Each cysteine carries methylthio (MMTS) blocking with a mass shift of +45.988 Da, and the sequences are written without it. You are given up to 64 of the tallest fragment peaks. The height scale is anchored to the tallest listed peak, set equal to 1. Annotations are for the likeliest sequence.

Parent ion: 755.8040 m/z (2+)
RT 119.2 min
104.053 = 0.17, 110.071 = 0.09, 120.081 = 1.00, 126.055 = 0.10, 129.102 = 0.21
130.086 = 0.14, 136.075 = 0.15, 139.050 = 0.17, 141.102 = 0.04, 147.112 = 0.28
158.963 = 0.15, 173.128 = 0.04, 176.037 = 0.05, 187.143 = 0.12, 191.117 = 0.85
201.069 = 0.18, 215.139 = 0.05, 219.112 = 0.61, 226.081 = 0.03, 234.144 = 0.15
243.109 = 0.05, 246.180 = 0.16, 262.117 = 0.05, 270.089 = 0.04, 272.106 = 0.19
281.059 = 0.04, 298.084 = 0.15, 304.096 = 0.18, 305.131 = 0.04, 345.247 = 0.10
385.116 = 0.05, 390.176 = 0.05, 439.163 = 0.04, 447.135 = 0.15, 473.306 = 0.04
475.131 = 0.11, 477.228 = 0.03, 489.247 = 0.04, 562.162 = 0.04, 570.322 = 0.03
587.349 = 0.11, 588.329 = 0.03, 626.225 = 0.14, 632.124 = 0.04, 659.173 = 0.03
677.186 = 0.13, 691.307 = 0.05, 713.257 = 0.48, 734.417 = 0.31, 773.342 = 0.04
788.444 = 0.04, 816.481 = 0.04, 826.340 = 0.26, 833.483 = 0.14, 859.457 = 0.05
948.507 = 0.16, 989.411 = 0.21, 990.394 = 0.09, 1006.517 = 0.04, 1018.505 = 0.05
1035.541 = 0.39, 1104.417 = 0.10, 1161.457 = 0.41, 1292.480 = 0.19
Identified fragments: 120.081 -> immonium F | 191.117 -> a2 | 219.112 -> b2 | 713.257 -> y6 | 1161.457 -> y10 | 147.112 -> y1 | 826.340 -> y7 | 129.102 -> y1-H2O | 989.411 -> y8 | 1292.480 -> y11 | 304.096 -> MGD internal | 104.053 -> immonium M | 234.144 -> y2 | 136.075 -> immonium Y | 130.086 -> y1-NH3 | 626.225 -> y5 | 477.228 -> y4
Leading candidate: AFMGDYLSCNESK
Conf.: 99%
Next best: none in contention
PTMs: only the fixed ones | Calculated mass: 1509.5938 Da | Share of listed intensity explained: 56% | Backbone bonds with an ion: 9 of 12 | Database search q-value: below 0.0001 | Measured neutral mass: 1509.593 Da | Residues whose order the peaks leave open: A1-F2, G4-D5, N10-E11

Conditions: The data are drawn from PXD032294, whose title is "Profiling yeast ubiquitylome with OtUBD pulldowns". Sample source (organism): Saccharomyces cerevisiae. Sample conditions: material: whole cell lysate, affinity pulldown eluate; medium: YPD; time: mid-exponential phase. Peptides were generated by digestion with trypsin. Mass spectrometer used: Q Exactive.